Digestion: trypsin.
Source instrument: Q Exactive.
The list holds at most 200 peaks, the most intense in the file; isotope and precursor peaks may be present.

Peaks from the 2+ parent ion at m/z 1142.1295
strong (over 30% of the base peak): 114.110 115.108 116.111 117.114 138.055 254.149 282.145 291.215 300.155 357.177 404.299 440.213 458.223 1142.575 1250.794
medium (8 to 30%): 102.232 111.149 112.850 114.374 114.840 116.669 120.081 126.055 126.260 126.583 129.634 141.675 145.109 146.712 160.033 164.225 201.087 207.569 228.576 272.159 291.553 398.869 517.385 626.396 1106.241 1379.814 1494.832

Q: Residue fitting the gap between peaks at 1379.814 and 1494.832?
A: The step is 115.018; aspartate (D) has residue mass 115.027 and matches it.

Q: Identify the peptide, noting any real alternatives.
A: (ac)-ASVGTLAFDEYGRPFLIIK(itraq4) [99%]

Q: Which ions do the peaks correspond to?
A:
* 114.110 = reporter
* 115.108 = reporter
* 116.111 = reporter
* 117.114 = reporter
* 120.081 = imm F
* 145.109 = whole tag
* 201.087 = b2
* 272.159 = a3
* 282.145 = b3-H2O
* 291.215 = y1
* 300.155 = b3
* 357.177 = b4
* 404.299 = y2
* 440.213 = b5-H2O
* 458.223 = b5
* 517.385 = y3
* 1379.814 = y10
* 1494.832 = y11

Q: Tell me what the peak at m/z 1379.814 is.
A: m/z 1379.814 is labelled y10, which refers to the last 10 residues (EYGRPFLIIK), charge 1+.

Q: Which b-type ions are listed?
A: b2, b3, b4 and b5.